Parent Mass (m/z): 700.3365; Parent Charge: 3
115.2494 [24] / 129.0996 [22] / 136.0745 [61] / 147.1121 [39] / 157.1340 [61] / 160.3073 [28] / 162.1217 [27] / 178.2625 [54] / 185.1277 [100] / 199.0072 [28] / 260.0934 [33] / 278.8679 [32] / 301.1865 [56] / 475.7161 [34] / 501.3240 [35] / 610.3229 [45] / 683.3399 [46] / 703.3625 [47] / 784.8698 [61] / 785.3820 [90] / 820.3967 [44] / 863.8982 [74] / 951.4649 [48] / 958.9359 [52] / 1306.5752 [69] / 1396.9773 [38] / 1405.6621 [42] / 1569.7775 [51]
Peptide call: LASTSAYVDTDDHIATGYAK [90%]
Mods: none
Molecular formula: C91H139N23O34
Monoisotopic mass: 2097.9855 Da
Precursor error: +1.0 ppm
Share of listed intensity explained: 44%
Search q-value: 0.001
Residues whose order the peaks leave open: L1-A2, S3-T4, D9-I14, A15-A19
Ions assigned:
185.1277 b2
863.8982 y16^2+
1306.5752 y12
157.1340 a2
136.0745 Y immonium
784.8698 y14^2+
610.3229 y6
820.3967 y15^2+
1405.6621 y13
147.1121 y1

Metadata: Sample details: organism: Saccharomyces cerevisiae. Proteins were proteolysed with trypsin. Fragmentation | HCD.